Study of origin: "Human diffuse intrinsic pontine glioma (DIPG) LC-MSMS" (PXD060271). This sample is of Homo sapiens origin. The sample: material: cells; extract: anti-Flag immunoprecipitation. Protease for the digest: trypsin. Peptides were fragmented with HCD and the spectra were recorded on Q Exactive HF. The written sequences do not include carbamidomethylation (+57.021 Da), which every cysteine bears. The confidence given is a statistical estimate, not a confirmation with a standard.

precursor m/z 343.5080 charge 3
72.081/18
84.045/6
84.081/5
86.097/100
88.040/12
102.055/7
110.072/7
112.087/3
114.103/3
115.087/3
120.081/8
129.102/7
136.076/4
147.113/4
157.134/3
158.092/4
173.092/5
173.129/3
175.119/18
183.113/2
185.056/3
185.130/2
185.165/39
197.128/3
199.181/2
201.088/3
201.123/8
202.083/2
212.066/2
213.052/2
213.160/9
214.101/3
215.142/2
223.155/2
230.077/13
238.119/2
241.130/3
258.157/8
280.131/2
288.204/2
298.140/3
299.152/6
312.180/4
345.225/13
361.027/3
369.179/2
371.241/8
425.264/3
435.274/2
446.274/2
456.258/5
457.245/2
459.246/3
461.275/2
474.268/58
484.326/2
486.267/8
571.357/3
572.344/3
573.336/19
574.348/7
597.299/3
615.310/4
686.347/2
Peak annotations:
175.12: y1
371.24: y3
486.27: y4
615.31: y5
158.09: y1-NH3
597.30: y5-H2O
299.15: y5-H2O^2
72.08: imm V
84.05: imm E-H2O
88.04: imm D
102.06: imm E
112.09: imm R-NH3
Peptide: (+42.01)-QSREDVPR (highly likely)
Monoisotopic mass: 1027.5047 Da
Precursor error: -2.4 ppm
Bonds covered: 4 of 7
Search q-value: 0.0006
Species: Homo sapiens
Observed mass: 1027.502 Da
Order taken from the database: Q1-R3, V6-P7